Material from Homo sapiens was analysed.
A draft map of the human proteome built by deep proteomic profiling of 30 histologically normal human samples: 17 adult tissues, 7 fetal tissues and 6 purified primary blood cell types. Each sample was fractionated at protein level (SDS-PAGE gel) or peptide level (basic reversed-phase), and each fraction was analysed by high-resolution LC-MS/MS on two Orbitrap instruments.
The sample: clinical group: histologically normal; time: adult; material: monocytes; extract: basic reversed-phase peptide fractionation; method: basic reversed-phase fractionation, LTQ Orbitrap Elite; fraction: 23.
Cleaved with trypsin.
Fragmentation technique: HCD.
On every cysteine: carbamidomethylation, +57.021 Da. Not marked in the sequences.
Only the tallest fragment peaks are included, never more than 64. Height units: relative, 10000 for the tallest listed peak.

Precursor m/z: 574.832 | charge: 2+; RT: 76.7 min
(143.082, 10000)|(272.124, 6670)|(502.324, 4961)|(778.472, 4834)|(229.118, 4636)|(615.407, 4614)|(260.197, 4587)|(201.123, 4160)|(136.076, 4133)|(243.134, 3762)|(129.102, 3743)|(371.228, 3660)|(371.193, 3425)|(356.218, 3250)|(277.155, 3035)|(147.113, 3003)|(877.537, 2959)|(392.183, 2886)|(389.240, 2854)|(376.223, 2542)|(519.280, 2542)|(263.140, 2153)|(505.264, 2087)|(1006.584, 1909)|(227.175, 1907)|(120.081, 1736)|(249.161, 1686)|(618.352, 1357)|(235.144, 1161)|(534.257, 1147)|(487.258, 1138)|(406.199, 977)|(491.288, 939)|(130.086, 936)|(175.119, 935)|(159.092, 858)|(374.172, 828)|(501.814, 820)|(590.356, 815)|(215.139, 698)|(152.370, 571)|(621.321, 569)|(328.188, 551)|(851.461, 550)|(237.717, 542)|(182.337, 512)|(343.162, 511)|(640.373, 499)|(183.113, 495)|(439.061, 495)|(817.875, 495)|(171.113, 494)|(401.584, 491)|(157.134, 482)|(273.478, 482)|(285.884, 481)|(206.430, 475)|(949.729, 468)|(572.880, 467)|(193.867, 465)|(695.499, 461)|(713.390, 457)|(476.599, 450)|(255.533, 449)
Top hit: [Carbamyl]-VEVYLLELK
ID confidence: very high
Mods: carbamylation on the N-terminus
Formula: C54H89N11O16
Calculated mass: 1147.6489 Da
Share of listed intensity explained: 82%
Backbone bonds with an ion: 8 of 8
Source protein: Ubiquitin carboxyl-terminal hydrolase 4 (USP4, Q13107)
Taxon: Homo sapiens
Residues the ladder does not order: none
Labelled peaks: y1-H2O at 129.102, y1-NH3 at 130.086, Y immonium at 136.076, b1 at 143.082, y1 at 147.113, int. EV-CO at 201.123, int. LE-CO at 215.139, int. LL at 227.175, int. EV at 229.118, int. VY-CO at 235.144, int. LE at 243.134, int. YL-CO at 249.161, y2 at 260.197, int. VY at 263.140, b2 at 272.124, int. YL at 277.155, int. LLE at 356.218, b3 at 371.193, y3-H2O at 371.228, int. EVY-H2O at 374.172, int. VYL at 376.223, y3 at 389.240, int. EVY at 392.183, y4 at 502.324, int. EVYL at 505.264, int. YLLE at 519.280, b4 at 534.257, y5 at 615.407, y6 at 778.472, y7 at 877.537, y8 at 1006.584